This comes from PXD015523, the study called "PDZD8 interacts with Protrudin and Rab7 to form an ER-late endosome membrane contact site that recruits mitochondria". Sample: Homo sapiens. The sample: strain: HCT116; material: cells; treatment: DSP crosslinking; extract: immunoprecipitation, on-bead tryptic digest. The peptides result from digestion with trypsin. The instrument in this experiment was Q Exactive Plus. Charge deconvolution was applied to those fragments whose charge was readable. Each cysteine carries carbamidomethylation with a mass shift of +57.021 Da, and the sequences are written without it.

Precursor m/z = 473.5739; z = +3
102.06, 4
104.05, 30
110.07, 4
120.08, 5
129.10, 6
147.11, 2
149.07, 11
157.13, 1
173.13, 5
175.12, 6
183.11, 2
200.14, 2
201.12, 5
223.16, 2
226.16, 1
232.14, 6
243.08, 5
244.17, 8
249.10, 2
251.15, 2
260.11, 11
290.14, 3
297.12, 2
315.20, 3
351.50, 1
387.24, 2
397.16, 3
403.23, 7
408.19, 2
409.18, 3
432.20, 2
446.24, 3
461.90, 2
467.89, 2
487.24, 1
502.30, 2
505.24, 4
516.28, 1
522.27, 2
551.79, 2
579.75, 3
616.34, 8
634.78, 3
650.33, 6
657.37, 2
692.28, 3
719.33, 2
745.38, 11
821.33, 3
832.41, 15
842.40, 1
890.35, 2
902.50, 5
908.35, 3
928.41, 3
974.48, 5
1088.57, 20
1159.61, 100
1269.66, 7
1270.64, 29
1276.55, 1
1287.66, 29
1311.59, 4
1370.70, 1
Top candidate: MQAGEEVTELRR - 99%
Formula: C57H99N19O21S | Theoretical neutral mass: 1417.6984 Da | Precursor mass error: +1.1 ppm | Explained intensity: 60% | Source protein: RNA-binding protein 26 (RBM26, Q5T8P6) | Protein's organism: Homo sapiens | Precursor neutral mass: 1417.700 Da | Order not fixed by the main ion series: V7-R11
Peak annotations:
102.06  imm(E)
104.05  imm(M)
173.13  VT-CO internal
175.12  y1
183.11  VT-H2O internal
201.12  VT internal
243.08  b2-NH3
260.11  b2
387.24  y6^2+
467.89  precursor-NH3^3+
516.28  y8^2+
657.37  y5-NH3
902.50  y7
1088.57  y9
1159.61  y10
1269.66  y11-H2O
1270.64  y11-NH3
1287.66  y11